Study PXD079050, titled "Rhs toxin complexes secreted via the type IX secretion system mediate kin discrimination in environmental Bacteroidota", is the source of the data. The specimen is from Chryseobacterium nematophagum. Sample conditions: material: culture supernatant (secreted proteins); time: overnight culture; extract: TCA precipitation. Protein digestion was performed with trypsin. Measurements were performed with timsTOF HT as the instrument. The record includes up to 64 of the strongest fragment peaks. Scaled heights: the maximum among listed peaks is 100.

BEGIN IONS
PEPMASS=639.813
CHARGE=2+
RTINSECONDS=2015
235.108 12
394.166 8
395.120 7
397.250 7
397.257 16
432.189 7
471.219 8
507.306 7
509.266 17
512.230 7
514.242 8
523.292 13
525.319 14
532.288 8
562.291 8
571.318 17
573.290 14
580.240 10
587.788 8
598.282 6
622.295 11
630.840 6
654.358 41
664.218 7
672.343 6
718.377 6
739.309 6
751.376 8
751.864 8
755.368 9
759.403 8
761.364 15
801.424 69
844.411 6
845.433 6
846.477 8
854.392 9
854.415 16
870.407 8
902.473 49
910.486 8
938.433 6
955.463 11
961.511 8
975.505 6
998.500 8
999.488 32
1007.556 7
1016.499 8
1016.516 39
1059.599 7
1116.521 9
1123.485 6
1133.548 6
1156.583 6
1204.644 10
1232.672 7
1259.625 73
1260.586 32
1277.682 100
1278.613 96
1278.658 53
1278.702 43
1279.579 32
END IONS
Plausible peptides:
- DFNTFEQHLK - 0.99
Calculated monoisotopic mass: 1277.6041 Da
Intensity explained: 36%
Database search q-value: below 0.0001
Marked peaks: 1278.61 parent | 801.42 y6 | 902.47 y7 | 654.36 y5 | 1016.52 y8 | 999.49 y8-NH3 | 397.26 y3 | 525.32 y4 | 573.29 y9-H2O++ | 235.11 a2 | 998.50 y8-H2O | 507.31 y4-H2O